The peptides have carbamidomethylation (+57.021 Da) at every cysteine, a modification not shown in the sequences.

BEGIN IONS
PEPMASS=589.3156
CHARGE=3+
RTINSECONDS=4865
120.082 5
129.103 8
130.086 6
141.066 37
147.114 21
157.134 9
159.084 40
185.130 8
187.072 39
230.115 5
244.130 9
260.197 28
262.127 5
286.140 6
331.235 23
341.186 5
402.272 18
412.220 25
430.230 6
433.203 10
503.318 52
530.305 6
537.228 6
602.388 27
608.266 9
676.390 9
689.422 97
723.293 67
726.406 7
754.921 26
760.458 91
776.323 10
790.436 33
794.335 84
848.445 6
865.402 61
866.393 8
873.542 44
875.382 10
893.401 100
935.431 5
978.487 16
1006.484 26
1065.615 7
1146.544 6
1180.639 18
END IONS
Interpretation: ADAGTAVDAVLASVTAALK with a sodium ion in place of a proton (+21.982 Da); the site is not settled
Posterior probability: 90%
Other candidates: none close
Species: Brucella abortus
Matched peaks: y1-H2O = 129.103, y1-NH3 = 130.086, y1 = 147.114, internal LA-CO = 157.134, internal LA = 185.130, b2 = 187.072, a3 = 230.115, internal TAA = 244.130, y2 = 260.197, y3 = 331.235, y4 = 402.272, y5 = 503.318, y6 = 602.388, y7 = 689.422, b8 = 723.293, y15²⁺ = 726.406, y16²⁺ = 754.921, y8 = 760.458, b9-H2O = 776.323, y17²⁺ = 790.436, b9 = 794.335, a10 = 865.402, y9 = 873.542, b10-H2O = 875.382, b10 = 893.401, a11 = 978.487, b11 = 1006.484, b13-H2O = 1146.544

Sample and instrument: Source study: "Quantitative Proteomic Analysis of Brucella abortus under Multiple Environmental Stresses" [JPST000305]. Species sampled: Brucella abortus. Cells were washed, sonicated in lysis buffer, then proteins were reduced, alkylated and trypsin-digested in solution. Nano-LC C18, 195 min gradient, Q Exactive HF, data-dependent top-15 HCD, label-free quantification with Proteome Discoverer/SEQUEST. Peptides were generated by digestion with trypsin.